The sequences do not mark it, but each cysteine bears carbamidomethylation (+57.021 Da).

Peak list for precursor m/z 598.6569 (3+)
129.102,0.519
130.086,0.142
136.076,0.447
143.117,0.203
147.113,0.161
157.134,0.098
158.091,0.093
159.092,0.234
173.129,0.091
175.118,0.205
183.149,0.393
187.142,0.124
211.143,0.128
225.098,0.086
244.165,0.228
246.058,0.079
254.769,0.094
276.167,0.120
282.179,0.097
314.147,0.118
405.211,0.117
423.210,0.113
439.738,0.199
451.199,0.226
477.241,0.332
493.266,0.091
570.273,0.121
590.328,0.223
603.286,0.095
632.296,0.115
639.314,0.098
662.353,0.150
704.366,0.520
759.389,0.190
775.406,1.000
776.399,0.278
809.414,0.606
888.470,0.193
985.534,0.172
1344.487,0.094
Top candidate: GLKEYAFPIANINTSR (highly likely, 90%)
PTMs: none
Monoisotopic mass: 1792.9472 Da
Precursor error: +0.9 ppm
Bonds covered: 7 of 15
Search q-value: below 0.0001
From protein: NAD-disulfide oxidoreductase (BATR1942_13880, A0ABM5M0M1)
Precursor neutral mass: 1792.949 Da
Order not fixed by the main ion series: G1-A6, P8-I9, N13-S15
Annotated peaks:
y1: 175.118
y4: 477.241
y5: 590.328
y6: 704.366
y7: 775.406
y9: 985.534
y9^2: 493.266
b6: 662.353
b7: 809.414
b7^2: 405.211
y1-17: 158.091
b3-17: 282.179
b8-18: 888.470
a2: 143.117
internal-PI-28: 183.149
internal-PI: 211.143
imm(Y): 136.076

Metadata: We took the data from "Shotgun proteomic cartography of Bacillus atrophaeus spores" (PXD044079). Derived from Bacillus atrophaeus ATCC 9372. Recorded for this sample: strain: ATCC 9372; material: spores; extract: SDS-PAGE single band, trypsin digest. The proteins were cleaved with trypsin. Mass spectrometer: Q Exactive HF.